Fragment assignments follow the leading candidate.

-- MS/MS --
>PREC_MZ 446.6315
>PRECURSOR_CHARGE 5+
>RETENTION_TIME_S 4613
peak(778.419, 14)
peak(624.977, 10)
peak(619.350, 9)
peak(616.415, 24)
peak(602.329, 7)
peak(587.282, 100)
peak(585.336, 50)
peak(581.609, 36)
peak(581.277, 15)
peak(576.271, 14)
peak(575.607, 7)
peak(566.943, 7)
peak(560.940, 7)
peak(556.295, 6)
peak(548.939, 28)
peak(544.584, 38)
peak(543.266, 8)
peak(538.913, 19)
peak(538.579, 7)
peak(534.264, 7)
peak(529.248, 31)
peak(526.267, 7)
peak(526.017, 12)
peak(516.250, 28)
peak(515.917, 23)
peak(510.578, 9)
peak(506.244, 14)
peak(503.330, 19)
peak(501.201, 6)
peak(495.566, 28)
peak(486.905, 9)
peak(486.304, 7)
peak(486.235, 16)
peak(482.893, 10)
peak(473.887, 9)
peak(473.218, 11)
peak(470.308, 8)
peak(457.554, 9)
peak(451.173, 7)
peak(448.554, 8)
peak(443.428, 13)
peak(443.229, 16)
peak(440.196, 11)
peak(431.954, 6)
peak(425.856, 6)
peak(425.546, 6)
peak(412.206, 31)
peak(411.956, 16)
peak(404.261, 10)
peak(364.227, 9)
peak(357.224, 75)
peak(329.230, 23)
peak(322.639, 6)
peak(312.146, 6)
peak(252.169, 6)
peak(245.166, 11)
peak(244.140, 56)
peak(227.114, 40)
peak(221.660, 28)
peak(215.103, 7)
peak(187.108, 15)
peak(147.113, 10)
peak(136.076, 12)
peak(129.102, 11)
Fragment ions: 147.113 is y1 +K | 404.261 is y3 +RT | 503.330 is y4 +V | 252.169 is y4^2 | 616.415 is y5 +L | 506.244 is y8^2 +NNE(ca) | 482.893 is y12^3 | 515.917 is y13^3 +V | 548.939 is y14^3 +V | 587.282 is y15^3 +D | 624.977 is y16^3 +I | 244.140 is b2 +SR | 357.224 is b3 +I | 470.308 is b4 +I | 585.336 is b5 +D | 129.102 is y1-18 | 486.304 is y4-17 | 227.114 is b2-17 | 329.230 is a3 | 443.229 is prec-17^5 | 187.108 is internal-DV-28 | 215.103 is internal-DV | 136.076 is immonium Y | 443.428 is prec-17^5 13C | 516.250 is y13^3 13C
Top hit: SRIIDVVYNASNNELVRTK plus a calcium ion in place of two protons (+37.947 Da), site not determined - highly likely
Measured neutral mass: 2228.121 Da

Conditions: The sample originates from Trichoplusia ni. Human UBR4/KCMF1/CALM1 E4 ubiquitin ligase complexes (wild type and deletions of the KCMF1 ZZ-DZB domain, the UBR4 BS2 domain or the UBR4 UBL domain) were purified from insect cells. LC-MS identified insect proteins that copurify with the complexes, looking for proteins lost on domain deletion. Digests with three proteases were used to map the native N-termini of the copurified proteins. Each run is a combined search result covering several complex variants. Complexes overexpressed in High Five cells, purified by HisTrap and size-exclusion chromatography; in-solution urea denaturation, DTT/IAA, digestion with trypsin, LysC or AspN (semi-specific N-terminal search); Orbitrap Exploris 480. Peptides were produced with trypsin as the protease. Note that the data were acquired on Orbitrap Exploris 480 with HCD fragmentation.